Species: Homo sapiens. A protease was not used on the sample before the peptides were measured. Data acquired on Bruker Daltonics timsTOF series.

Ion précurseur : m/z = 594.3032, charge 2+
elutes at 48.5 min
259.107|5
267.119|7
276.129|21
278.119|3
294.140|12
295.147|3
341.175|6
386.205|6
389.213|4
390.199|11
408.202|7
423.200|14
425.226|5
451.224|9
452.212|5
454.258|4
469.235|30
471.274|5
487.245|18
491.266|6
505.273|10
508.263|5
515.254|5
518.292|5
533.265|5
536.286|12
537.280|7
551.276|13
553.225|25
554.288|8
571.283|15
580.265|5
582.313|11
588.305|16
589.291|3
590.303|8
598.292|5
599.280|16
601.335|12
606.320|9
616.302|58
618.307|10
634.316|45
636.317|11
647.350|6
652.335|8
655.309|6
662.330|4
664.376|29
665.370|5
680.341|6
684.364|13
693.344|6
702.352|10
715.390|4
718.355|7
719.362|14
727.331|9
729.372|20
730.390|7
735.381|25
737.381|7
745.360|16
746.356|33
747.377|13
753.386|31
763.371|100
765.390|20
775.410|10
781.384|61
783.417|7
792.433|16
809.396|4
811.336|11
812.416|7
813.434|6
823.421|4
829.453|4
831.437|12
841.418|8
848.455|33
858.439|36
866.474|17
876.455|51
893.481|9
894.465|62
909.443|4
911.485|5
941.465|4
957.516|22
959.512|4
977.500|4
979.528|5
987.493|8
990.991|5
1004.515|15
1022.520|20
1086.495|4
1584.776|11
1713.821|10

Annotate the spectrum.
276.129: y2-18, 294.140: y2, 295.147: y2 iso1, 341.175: b3-18, 389.213: y3-18, 390.199: y3-17, 423.200: int(QFF), 469.235: b4-18, 487.245: b4, 505.273: int(TKQF), 536.286: y4-18, 537.280: y4-17, 554.288: y4, 606.320: a5, 616.302: b5-18, 634.316: b5, 753.386: a6, 763.371: b6-18, 781.384: b6, 866.474: a7, 876.455: b7-18, 894.465: b7, 957.516: y7, 1004.515: b8-18, 1022.520: b8

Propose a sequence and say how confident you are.
ETKQFFLQF
Confidence: very high, 99%